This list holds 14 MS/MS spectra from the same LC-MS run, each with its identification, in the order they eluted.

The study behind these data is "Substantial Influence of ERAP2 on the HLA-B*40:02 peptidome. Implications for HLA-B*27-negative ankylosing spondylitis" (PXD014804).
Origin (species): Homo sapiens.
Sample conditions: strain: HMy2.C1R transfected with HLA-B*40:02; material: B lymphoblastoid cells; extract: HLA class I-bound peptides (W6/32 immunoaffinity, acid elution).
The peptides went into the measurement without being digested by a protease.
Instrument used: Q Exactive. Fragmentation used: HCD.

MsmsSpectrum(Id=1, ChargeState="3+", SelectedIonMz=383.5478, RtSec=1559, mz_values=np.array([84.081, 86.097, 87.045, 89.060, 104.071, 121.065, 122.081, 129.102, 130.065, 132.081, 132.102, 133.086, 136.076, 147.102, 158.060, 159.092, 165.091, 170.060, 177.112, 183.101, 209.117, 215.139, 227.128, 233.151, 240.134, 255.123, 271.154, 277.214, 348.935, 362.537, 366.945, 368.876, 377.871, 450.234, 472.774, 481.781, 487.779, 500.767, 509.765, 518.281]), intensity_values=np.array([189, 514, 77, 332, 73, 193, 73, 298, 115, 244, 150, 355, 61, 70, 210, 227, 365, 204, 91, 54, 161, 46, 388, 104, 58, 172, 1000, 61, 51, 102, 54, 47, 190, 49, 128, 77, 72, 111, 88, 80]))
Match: WEKKDTKTL (0.90)
Intensity explained: 26% | Protein: Intermembrane lipid transfer protein VPS13A (VPS13A, Q96RL7) | Species: Homo sapiens
Marked peaks:
132.102 y1
233.151 y2
481.781 y8++
215.139 y2-H2O
472.774 y8-H2O++
450.234 b7-NH3++
500.767 b8-NH3++
377.871 p-NH3+++
84.081 immonium K-NH3
86.097 immonium L/I
159.092 immonium W

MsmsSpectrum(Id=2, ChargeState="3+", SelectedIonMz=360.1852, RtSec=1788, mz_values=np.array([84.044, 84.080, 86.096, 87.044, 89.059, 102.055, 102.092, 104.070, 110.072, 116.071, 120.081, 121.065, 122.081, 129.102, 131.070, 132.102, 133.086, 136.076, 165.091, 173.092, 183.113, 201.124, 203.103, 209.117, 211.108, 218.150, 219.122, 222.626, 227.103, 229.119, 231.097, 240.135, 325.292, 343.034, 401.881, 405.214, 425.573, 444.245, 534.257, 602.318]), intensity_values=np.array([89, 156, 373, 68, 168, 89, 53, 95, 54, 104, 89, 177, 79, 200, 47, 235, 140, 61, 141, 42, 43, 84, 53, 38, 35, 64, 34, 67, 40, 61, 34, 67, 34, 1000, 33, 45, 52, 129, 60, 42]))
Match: KEFETPEKA (0.99)
Intensity explained: 25% | Protein: Nucleolar protein 58 (NOP58, Q9Y2X3) | Species: Homo sapiens
Marked peaks:
218.150 y2
444.245 y4
222.626 y4++
405.214 b3
534.257 b4
201.124 y2-NH3
240.135 b2-H2O
121.065 b2-NH3++
84.044 immonium E-H2O
84.080 immonium K-NH3
102.055 immonium E
120.081 immonium F

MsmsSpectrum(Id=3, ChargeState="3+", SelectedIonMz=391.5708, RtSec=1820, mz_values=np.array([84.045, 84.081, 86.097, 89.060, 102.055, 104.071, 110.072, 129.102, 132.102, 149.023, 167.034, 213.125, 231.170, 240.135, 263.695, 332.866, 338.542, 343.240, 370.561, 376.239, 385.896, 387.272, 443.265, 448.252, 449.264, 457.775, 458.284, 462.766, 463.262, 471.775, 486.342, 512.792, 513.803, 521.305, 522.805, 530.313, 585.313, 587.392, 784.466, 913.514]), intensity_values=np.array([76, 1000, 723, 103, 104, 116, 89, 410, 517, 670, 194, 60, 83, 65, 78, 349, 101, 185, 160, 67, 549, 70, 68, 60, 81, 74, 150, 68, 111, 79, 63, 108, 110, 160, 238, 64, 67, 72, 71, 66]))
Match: KETEARKVVL (0.99)
Intensity explained: 58% | Protein: Transmembrane protein 209 (TMEM209, Q96SK2) | Species: Homo sapiens
Marked peaks:
132.102 y1
231.170 y2
343.240 y6++
458.284 y8++
522.805 y9++
471.775 b8++
521.305 b9++
513.803 y9-H2O++
240.135 b2-H2O
462.766 b8-H2O++
463.262 b8-NH3++
512.792 b9-NH3++
385.896 p-NH3+++
84.045 immonium E-H2O
84.081 immonium K-NH3
86.097 immonium L/I
102.055 immonium E

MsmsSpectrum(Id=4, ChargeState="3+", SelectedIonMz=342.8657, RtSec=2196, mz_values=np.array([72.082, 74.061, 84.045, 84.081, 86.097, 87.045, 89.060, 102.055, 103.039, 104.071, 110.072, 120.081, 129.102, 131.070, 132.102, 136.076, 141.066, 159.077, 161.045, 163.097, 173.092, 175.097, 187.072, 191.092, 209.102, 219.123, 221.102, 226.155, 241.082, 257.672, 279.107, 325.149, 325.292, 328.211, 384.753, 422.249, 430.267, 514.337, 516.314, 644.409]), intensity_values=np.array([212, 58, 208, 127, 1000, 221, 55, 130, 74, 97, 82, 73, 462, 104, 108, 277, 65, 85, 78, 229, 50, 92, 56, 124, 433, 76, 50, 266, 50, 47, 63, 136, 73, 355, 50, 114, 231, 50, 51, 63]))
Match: EEIPKPKSV (0.90)
Intensity explained: 38% | Protein: Eukaryotic peptide chain release factor GTP-binding subunit ERF3A (GSPT1, P15170) | Species: Homo sapiens
Marked peaks:
430.267 y4
328.211 y6++
384.753 y7++
241.082 b2-H2O
102.055 a1
72.082 immonium V
84.045 immonium E-H2O
84.081 immonium K-NH3
86.097 immonium L/I

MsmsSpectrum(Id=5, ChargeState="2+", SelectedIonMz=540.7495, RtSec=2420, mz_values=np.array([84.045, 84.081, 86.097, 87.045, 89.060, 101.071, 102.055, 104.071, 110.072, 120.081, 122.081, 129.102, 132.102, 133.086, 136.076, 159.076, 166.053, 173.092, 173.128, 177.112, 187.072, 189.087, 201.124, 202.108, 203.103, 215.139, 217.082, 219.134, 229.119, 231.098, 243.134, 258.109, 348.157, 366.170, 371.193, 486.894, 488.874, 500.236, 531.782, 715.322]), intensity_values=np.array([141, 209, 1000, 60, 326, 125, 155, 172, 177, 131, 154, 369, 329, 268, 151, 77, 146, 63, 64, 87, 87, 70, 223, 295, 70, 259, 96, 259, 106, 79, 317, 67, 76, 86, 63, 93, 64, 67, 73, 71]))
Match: IEQESQM[Oxidation]SL (0.99)
Intensity explained: 51% | Protein: PMS1 protein homolog 1 (PMS1, P54277) | Species: Homo sapiens
Marked peaks:
132.102 y1
219.134 y2
366.170 y3
243.134 b2
371.193 b3
500.236 b4
715.322 b6
201.124 y2-H2O
348.157 y3-H2O
215.139 a2
189.087 int. ES-CO
217.082 int. ES
258.109 int. EQ
84.045 immonium E-H2O
86.097 immonium L/I
101.071 immonium Q
102.055 immonium E

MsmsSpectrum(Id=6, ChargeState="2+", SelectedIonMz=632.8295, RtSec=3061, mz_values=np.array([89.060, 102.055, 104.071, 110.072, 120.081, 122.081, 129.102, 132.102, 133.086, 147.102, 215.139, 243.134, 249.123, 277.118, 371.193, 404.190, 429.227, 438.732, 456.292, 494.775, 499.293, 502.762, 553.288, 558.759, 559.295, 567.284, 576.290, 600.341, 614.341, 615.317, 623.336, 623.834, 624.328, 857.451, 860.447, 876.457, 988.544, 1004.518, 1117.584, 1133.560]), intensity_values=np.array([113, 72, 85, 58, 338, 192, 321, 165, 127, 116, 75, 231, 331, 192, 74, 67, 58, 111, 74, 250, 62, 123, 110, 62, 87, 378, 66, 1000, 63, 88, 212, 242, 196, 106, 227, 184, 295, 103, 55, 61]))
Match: FEKSRLDQEL (0.99)
Intensity explained: 48% | Protein: Small ribosomal subunit protein uS4 (RPS9, P46781) | Species: Homo sapiens
Marked peaks:
132.102 y1
860.447 y7
988.544 y8
494.775 y8++
1117.584 y9
559.295 y9++
277.118 b2
876.457 b7
438.732 b7++
1004.518 b8
502.762 b8++
1133.560 b9
567.284 b9++
243.134 y2-H2O
371.193 y3-H2O
249.123 a2
102.055 immonium E
120.081 immonium F

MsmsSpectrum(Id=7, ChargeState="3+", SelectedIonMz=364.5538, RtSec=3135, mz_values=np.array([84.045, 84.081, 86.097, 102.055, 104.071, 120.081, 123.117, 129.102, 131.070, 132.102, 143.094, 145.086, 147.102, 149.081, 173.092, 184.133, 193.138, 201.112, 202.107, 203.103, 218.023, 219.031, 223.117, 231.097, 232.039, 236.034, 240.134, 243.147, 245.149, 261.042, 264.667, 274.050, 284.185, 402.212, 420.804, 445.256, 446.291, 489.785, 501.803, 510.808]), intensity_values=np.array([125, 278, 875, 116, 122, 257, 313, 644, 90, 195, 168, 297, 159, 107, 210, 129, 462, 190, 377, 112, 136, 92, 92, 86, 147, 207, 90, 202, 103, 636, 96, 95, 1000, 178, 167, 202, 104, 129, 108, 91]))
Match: AEKLKDFKI (0.90)
Intensity explained: 26% | Protein: Apoptosis inhibitor 5 (API5, Q9BZZ5) | Species: Homo sapiens
Marked peaks:
132.102 y1
446.291 y7++
510.808 y8++
501.803 y8-H2O++
173.092 a2
84.045 immonium E-H2O
84.081 immonium K-NH3
86.097 immonium L/I
102.055 immonium E
120.081 immonium F

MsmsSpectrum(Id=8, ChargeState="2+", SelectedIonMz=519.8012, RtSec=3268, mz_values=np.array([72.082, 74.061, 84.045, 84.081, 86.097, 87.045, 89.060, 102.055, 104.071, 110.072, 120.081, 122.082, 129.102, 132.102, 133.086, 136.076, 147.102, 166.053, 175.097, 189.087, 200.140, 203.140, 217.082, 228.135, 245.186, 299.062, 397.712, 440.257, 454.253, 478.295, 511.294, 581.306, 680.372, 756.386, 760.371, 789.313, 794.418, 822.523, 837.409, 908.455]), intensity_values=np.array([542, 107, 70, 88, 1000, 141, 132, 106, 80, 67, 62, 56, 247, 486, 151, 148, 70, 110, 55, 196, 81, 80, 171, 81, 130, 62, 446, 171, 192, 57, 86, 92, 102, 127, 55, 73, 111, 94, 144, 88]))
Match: SEKVHVNLL (0.99)
Intensity explained: 64%
Marked peaks:
132.102 y1
245.186 y2
822.523 y7
217.082 b2
581.306 b5
680.372 b6
794.418 b7
397.712 b7++
454.253 b8++
189.087 a2
200.140 int. NL-CO
228.135 int. NL
72.082 immonium V
84.045 immonium E-H2O
84.081 immonium K-NH3
86.097 immonium L/I
102.055 immonium E
110.072 immonium H

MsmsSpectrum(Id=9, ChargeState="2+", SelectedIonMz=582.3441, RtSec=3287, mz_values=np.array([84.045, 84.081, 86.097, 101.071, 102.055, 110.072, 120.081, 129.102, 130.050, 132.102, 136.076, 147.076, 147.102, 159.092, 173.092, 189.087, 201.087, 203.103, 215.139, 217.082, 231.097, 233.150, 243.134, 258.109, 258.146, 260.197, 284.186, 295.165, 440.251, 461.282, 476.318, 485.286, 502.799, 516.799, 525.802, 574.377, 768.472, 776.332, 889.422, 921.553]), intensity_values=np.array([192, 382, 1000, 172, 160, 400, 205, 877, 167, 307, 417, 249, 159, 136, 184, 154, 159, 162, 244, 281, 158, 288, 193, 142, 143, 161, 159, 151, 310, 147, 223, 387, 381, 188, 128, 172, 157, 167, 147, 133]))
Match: LEKRIQTYL (0.99)
Intensity explained: 40% | Protein: UMP-CMP kinase (CMPK1, P30085) | Species: Homo sapiens
Marked peaks:
132.102 y1
295.165 y2
921.553 y7
461.282 y7++
525.802 y8++
243.134 b2
768.472 b6
516.799 b8++
215.139 a2
84.045 immonium E-H2O
84.081 immonium K-NH3
86.097 immonium L/I
101.071 immonium Q
102.055 immonium E
136.076 immonium Y

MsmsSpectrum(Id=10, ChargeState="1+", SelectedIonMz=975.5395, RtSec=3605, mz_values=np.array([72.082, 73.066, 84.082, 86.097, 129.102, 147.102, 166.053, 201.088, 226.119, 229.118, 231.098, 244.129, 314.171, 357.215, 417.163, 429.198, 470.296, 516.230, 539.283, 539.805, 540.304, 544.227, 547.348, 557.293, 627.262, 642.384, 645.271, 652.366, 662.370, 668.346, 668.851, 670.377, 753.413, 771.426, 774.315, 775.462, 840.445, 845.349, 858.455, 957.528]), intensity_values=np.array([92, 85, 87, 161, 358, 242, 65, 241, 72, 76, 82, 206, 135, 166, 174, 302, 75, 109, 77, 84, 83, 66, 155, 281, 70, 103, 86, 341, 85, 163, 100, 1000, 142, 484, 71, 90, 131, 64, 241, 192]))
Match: AELDKLTSV (0.99)
Intensity explained: 71% | Protein: Centromere protein F (CENPF, P49454) | Species: Homo sapiens
Marked peaks:
547.348 y5
662.370 y6
775.462 y7
201.088 b2
314.171 b3
429.198 b4
557.293 b5
670.377 b6
771.426 b7
858.455 b8
539.283 b5-H2O
652.366 b6-H2O
753.413 b7-H2O
840.445 b8-H2O
642.384 a6
957.528 p-H2O
229.118 int. LD
244.129 int. DK
357.215 int. LDK
470.296 int. LDKL
72.082 immonium V
84.082 immonium K-NH3
86.097 immonium L/I

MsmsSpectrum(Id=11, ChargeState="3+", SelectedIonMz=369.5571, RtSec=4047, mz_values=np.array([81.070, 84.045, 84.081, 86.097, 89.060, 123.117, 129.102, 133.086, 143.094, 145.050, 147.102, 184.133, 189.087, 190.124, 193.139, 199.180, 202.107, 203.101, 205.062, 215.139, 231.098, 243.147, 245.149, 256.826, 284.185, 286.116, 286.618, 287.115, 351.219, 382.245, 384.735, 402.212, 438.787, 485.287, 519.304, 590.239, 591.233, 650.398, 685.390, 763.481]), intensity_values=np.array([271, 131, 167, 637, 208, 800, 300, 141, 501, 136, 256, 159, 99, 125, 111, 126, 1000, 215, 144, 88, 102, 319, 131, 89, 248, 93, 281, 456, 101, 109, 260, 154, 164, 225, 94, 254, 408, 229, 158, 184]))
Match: TELLARYKL (0.90)
Intensity explained: 20% | Protein: DNA-directed RNA polymerases I, II, and III subunit RPABC1 (POLR2E, P19388) | Species: Homo sapiens
Marked peaks:
650.398 y5
763.481 y6
382.245 y6++
438.787 y7++
231.098 b2
203.101 a2
84.045 immonium E-H2O
84.081 immonium K-NH3
86.097 immonium L/I

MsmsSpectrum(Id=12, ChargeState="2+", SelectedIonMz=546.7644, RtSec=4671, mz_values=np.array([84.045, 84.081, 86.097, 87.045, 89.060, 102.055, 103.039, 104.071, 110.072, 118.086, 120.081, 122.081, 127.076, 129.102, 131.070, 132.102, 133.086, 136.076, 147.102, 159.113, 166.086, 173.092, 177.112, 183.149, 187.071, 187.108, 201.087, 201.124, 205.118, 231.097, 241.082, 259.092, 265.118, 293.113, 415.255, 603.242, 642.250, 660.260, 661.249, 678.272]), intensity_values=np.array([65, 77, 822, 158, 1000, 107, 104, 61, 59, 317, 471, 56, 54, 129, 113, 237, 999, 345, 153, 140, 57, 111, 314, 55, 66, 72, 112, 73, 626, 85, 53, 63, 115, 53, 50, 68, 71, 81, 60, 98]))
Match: EEFNTGPLSV (0.90)
Intensity explained: 39% | Protein: Small nuclear ribonucleoprotein Sm D2 (SNRPD2, P62316) | Species: Homo sapiens
Marked peaks:
118.086 y1
205.118 y2
415.255 y4
259.092 b2
678.272 b6
187.108 y2-H2O
241.082 b2-H2O
603.242 b5-H2O
660.260 b6-H2O
661.249 b6-NH3
102.055 a1
231.097 a2
84.045 immonium E-H2O
86.097 immonium L/I
120.081 immonium F

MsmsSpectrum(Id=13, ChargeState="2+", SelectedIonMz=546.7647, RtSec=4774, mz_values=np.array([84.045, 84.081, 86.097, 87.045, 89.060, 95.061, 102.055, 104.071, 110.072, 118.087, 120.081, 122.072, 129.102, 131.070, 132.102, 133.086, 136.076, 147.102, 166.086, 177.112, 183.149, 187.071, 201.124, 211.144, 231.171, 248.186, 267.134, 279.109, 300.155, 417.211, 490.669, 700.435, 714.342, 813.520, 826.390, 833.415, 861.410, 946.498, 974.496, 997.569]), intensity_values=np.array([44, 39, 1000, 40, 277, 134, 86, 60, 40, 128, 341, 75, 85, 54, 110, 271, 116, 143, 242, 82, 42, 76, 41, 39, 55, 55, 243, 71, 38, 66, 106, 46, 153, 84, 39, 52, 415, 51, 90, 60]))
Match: GEISNDPITF (0.90)
Intensity explained: 41% | Protein: Epsilon-sarcoglycan (SGCE, O43556) | Species: Homo sapiens
Marked peaks:
166.086 y1
267.134 y2
187.071 b2
300.155 b3
826.390 b8
84.045 immonium E-H2O
86.097 immonium L/I
102.055 immonium E
120.081 immonium F

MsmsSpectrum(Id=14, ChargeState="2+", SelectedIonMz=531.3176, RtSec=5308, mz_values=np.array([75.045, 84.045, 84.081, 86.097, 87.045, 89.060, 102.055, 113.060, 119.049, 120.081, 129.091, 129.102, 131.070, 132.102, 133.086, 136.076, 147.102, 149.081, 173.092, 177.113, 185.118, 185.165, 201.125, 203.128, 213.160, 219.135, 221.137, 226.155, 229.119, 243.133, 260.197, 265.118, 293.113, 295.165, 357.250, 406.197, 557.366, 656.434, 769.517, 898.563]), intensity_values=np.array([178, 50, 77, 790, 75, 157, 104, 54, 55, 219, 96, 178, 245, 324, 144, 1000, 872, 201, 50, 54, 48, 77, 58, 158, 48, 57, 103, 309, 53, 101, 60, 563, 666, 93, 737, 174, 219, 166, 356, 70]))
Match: YELVSIPKL (0.99)
Intensity explained: 66% | Protein: Proteasome activator complex subunit 4 (PSME4, Q14997) | Species: Homo sapiens
Marked peaks:
132.102 y1
260.197 y2
357.250 y3
557.366 y5
656.434 y6
769.517 y7
898.563 y8
293.113 b2
406.197 b3
265.118 a2
185.165 int. LV-CO
201.125 int. SI
213.160 int. LV
226.155 int. PK
243.133 int. EL
84.045 immonium E-H2O
84.081 immonium K-NH3
86.097 immonium L/I
102.055 immonium E
136.076 immonium Y